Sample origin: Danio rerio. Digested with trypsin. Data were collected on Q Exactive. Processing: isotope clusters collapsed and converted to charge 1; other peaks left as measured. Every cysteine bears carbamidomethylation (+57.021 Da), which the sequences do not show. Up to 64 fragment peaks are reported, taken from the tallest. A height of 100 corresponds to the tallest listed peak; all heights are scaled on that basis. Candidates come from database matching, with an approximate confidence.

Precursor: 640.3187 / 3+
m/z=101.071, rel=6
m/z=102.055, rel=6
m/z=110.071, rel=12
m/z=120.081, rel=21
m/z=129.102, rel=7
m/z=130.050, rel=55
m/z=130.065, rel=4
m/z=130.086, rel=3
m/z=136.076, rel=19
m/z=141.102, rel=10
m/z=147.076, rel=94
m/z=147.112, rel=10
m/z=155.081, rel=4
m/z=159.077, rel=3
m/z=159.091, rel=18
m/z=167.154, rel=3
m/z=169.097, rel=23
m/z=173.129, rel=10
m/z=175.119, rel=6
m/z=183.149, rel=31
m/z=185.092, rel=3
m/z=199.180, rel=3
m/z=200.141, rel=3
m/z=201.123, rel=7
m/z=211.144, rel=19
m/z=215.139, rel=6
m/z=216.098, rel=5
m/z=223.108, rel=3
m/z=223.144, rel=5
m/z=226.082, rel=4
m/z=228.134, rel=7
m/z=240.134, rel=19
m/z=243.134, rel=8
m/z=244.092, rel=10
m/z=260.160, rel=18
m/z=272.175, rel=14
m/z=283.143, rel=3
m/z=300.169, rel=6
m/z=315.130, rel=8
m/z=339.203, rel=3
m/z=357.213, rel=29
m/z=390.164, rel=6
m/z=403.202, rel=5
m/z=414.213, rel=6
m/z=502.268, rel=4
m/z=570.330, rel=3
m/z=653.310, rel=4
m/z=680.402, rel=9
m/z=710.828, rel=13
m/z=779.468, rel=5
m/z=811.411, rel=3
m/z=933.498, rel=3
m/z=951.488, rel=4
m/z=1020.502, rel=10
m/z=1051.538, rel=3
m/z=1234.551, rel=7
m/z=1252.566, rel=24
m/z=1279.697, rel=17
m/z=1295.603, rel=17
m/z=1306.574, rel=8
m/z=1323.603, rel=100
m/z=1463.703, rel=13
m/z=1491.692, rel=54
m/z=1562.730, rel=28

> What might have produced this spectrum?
{"WLNIHFHCSGAPAAPLQ": 0.99}

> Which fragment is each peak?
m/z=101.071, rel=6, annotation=imm(Q)
m/z=102.055, rel=6, annotation=?
m/z=110.071, rel=12, annotation=imm(H)
m/z=120.081, rel=21, annotation=imm(F)
m/z=129.102, rel=7, annotation=?
m/z=130.050, rel=55, annotation=y1-NH3
m/z=130.065, rel=4, annotation=?
m/z=130.086, rel=3, annotation=?
m/z=136.076, rel=19, annotation=?
m/z=141.102, rel=10, annotation=int(AP-CO)
m/z=147.076, rel=94, annotation=y1
m/z=147.112, rel=10, annotation=?
m/z=155.081, rel=4, annotation=?
m/z=159.077, rel=3, annotation=?
m/z=159.091, rel=18, annotation=imm(W)
m/z=167.154, rel=3, annotation=?
m/z=169.097, rel=23, annotation=int(AP)
m/z=173.129, rel=10, annotation=?
m/z=175.119, rel=6, annotation=?
m/z=183.149, rel=31, annotation=int(PL-CO)
m/z=185.092, rel=3, annotation=?
m/z=199.180, rel=3, annotation=?
m/z=200.141, rel=3, annotation=int(LN-CO)
m/z=201.123, rel=7, annotation=?
m/z=211.144, rel=19, annotation=int(PL)
m/z=215.139, rel=6, annotation=?
m/z=216.098, rel=5, annotation=int(SGA)
m/z=223.108, rel=3, annotation=?
m/z=223.144, rel=5, annotation=?
m/z=226.082, rel=4, annotation=?
m/z=228.134, rel=7, annotation=int(LN)
m/z=240.134, rel=19, annotation=int(APA)
m/z=243.134, rel=8, annotation=y2-NH3
m/z=244.092, rel=10, annotation=?
m/z=260.160, rel=18, annotation=y2
m/z=272.175, rel=14, annotation=a2
m/z=283.143, rel=3, annotation=?
m/z=300.169, rel=6, annotation=b2
m/z=315.130, rel=8, annotation=?
m/z=339.203, rel=3, annotation=y3-H2O
m/z=357.213, rel=29, annotation=y3
m/z=390.164, rel=6, annotation=?
m/z=403.202, rel=5, annotation=?
m/z=414.213, rel=6, annotation=b3
m/z=502.268, rel=4, annotation=?
m/z=570.330, rel=3, annotation=?
m/z=653.310, rel=4, annotation=?
m/z=680.402, rel=9, annotation=?
m/z=710.828, rel=13, annotation=b12++
m/z=779.468, rel=5, annotation=?
m/z=811.411, rel=3, annotation=?
m/z=933.498, rel=3, annotation=?
m/z=951.488, rel=4, annotation=?
m/z=1020.502, rel=10, annotation=?
m/z=1051.538, rel=3, annotation=?
m/z=1234.551, rel=7, annotation=b10-H2O
m/z=1252.566, rel=24, annotation=b10
m/z=1279.697, rel=17, annotation=?
m/z=1295.603, rel=17, annotation=a11
m/z=1306.574, rel=8, annotation=b11-NH3
m/z=1323.603, rel=100, annotation=b11
m/z=1463.703, rel=13, annotation=a13
m/z=1491.692, rel=54, annotation=b13
m/z=1562.730, rel=28, annotation=b14

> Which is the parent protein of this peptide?
calcium/calmodulin-dependent protein kinase (camk2g2, A0A8M2B3P7), residues 610 to 626.